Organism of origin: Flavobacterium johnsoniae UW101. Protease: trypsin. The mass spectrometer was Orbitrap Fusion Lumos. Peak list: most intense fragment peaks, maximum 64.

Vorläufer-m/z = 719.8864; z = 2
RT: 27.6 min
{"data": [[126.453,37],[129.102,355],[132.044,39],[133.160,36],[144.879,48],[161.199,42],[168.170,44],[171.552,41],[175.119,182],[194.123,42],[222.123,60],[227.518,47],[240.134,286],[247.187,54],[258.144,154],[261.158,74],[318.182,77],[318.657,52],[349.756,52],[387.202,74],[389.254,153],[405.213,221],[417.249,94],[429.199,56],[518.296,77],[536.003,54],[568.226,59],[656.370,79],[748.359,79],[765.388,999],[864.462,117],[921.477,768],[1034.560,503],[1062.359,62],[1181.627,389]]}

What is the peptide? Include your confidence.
{"EKFLGVPSYKDR": 0.99}

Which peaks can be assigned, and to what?
y1 at 175.12, b2-H2O at 240.13, b2 at 258.14, int FL at 261.16, int FLG at 318.18, b3-H2O at 387.20, int KFL at 389.25, b3 at 405.21, int FLGV at 417.25, b4 at 518.30, b6-H2O at 656.37, y6-NH3 at 748.36, y6 at 765.39, y7 at 864.46, y8 at 921.48, y9 at 1034.56, y10 at 1181.63

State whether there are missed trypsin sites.
n = 2; after K2 and K10.

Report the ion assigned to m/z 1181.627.
m/z 1181.627 corresponds to y10, i.e. the last 10 residues (FLGVPSYKDR), charge 1+.

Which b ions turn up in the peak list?
b2, b3 and b4.

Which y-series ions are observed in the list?
y1, y6, y7, y8, y9 and y10.